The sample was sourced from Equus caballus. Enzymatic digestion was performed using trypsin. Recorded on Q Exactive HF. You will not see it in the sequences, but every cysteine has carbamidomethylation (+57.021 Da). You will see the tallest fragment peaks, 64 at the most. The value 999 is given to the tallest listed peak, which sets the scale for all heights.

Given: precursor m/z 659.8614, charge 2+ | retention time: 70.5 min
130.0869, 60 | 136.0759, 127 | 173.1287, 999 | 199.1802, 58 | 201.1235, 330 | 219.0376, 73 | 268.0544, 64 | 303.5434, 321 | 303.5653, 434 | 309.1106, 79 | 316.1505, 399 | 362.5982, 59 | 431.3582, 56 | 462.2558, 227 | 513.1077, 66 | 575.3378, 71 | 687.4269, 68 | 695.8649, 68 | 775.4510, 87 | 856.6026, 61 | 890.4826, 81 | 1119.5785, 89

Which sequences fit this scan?
- SLDLDSIISEVK	99%

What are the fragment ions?
y1-NH3+ = 130.09 | a2+ = 173.13 | b2+ = 201.12 | b3+ = 316.15 | y4+ = 462.26 | y5+ = 575.34 | y7+ = 775.45 | y8+ = 890.48

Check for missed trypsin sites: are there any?
There are none.

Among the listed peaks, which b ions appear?
b2 and b3.